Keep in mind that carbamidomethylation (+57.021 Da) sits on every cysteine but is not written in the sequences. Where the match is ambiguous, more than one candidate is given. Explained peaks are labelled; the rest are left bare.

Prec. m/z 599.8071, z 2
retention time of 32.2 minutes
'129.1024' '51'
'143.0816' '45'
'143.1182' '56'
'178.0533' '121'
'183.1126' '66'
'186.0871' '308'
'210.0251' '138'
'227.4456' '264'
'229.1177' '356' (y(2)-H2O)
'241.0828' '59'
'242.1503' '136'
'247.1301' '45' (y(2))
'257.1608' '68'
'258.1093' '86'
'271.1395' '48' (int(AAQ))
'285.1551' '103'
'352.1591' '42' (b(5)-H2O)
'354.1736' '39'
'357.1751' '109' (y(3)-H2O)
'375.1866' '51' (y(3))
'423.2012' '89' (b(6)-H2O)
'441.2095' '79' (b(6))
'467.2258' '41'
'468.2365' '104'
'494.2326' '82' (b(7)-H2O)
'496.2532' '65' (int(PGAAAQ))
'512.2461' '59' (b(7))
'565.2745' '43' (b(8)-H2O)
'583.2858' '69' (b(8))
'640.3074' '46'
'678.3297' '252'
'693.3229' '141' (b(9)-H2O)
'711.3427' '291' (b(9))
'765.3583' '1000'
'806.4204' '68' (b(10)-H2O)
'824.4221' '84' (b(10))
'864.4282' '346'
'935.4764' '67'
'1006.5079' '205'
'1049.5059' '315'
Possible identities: {"ASGPGAAAQIQEV": "high, 99%"}
Modified residues: none
Elemental formula: C50H83N15O19
Theoretical neutral mass: 1197.5990 Da
Intensity explained: 31%
From protein: Band 3 anion transport protein (Slc4a1, P04919)
Position in protein: 762-774
Observed mass: 1197.600 Da
Peptide ends: one end was not made by the enzyme
Residues whose order the peaks leave open: A1-A6, E12-V13

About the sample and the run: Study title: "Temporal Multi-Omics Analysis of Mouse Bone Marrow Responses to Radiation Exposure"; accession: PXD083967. The sample material stems from Mus musculus. Mouse bone marrow was collected at 1, 6 and 24 hours after whole-body X-ray irradiation and compared with non-irradiated mice. The study integrates proteomics, metabolomics and transcriptomics to follow the time-dependent radiation response. Experimental condition: strain: C57BL/6; material: bone marrow; method: proteomics LC-MS/MS, Orbitrap Exploris 240. Proteins were proteolysed with trypsin.